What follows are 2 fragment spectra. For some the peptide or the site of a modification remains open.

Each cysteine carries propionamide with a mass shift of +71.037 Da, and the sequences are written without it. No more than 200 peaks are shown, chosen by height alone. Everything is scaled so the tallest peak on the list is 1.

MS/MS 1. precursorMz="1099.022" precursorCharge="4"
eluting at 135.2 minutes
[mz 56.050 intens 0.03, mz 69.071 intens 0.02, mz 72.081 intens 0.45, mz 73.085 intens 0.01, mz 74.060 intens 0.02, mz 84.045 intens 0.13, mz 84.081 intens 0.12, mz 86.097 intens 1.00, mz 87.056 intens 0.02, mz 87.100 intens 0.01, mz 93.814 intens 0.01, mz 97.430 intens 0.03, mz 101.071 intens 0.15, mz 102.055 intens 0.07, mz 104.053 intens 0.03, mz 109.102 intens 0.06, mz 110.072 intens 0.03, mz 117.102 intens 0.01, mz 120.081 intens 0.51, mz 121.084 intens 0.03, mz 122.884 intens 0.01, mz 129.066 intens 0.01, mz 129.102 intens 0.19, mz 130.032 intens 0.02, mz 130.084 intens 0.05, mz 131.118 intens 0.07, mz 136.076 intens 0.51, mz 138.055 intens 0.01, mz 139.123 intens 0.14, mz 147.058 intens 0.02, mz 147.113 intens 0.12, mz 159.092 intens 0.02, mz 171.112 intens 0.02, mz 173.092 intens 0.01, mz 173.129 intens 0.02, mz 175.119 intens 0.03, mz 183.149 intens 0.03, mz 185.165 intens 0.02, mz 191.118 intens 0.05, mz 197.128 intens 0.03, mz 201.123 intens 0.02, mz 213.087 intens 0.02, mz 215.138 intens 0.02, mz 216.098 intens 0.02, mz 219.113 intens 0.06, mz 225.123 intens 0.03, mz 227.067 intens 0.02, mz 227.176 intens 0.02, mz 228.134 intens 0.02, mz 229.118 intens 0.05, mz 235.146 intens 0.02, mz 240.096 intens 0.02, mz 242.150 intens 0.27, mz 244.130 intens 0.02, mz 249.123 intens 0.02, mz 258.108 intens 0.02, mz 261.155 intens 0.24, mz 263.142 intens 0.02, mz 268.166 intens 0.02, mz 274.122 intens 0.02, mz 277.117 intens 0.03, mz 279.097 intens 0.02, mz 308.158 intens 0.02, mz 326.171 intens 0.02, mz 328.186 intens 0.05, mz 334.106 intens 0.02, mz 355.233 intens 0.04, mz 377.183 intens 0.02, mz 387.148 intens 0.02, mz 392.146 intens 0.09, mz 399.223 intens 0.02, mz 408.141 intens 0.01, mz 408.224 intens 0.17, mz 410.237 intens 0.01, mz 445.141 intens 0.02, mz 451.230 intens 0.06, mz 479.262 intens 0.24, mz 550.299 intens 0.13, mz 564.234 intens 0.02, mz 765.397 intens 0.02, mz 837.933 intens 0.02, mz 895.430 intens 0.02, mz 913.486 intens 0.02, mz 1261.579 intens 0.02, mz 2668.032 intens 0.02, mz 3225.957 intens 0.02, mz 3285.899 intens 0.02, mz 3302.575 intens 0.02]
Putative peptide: LQIQCVVEDDKVGTDMLEEQITAFEDYVQSMDVAAFNK
Reliability: 0.60
Peak assignments: 72.081 immonium V, 73.085 immonium V M+1, 74.060 y1 2+, 84.045 immonium E-H2O, 84.081 immonium K-NH3, 86.097 immonium L/I, 87.056 immonium N, 87.100 immonium L/I M+1, 101.071 immonium Q, 102.055 immonium E, 104.053 immonium M, 120.081 immonium F, 121.084 immonium F M+1, 129.102 y1-H2O, 130.084 y1-NH3, 136.076 immonium Y, 147.113 y1, 171.112 internal VA, 173.092 internal TA, 191.118 internal AF-CO, 197.128 internal IT-H2O, 201.123 internal VE-CO, 215.138 internal IT, 216.098 internal QS, 219.113 internal AF, 225.123 b2-NH3, 228.134 internal VQ, 229.118 internal VE, 240.096 internal EQ-H2O, 242.150 b2, 244.130 y2-NH3, 249.123 internal FE-CO, 258.108 internal EQ, 261.155 y2, 274.122 internal CV, 277.117 internal FE, 279.097 internal DY, 328.186 internal VVE, 334.106 internal SMD, 355.233 b3, 392.146 internal FED, 408.141 internal EDY, 408.224 y3, 479.262 y4, 550.299 y5, 895.430 y8

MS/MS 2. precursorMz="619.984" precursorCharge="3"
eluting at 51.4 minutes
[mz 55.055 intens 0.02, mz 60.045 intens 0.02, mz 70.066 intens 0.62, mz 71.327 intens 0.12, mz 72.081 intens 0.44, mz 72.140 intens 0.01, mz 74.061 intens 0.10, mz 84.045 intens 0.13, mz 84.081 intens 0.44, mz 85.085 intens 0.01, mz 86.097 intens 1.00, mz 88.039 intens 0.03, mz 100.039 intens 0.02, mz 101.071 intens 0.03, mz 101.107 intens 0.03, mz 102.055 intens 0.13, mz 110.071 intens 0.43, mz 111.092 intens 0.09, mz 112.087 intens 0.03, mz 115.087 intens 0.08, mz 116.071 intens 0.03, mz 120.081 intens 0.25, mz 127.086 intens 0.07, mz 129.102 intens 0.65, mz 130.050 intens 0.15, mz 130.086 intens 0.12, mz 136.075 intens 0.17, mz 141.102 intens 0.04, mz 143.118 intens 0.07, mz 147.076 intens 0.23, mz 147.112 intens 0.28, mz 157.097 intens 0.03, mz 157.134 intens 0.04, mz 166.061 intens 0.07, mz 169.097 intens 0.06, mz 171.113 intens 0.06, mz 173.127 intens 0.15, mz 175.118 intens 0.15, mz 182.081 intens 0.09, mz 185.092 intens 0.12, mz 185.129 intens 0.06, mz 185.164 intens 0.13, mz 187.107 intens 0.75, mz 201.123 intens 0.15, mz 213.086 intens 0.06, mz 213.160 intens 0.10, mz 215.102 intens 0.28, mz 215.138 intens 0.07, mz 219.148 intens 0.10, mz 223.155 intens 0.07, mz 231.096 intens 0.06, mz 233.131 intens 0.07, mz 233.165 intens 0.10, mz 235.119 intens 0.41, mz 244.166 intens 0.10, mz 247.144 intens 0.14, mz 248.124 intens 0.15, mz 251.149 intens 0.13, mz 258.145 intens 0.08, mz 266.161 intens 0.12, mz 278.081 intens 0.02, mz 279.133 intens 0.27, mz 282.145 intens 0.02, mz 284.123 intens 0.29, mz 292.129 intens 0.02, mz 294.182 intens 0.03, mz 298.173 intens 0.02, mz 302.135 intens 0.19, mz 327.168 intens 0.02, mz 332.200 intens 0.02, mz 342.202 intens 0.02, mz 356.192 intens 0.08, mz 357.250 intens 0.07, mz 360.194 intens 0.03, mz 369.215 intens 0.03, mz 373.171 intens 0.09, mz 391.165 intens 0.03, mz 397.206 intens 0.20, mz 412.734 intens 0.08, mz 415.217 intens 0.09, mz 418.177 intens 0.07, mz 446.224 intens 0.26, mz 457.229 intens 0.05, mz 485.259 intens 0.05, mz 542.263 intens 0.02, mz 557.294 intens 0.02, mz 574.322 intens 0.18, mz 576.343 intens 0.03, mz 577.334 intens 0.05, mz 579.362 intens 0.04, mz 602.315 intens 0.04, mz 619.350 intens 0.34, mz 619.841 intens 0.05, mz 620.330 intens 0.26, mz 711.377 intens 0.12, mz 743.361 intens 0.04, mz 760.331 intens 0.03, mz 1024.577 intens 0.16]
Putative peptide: no reliable match

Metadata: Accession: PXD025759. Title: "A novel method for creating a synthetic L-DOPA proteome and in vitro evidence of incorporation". The biological source of the sample is Homo sapiens. Sample conditions: strain: SH-SY5Y; material: cell lysate tryptic digest (pooled, untreated cells); treatment: tyrosinase conversion; dose: tyrosinase:peptide 1:1. The digesting enzyme was trypsin. Which instrument? Q Exactive.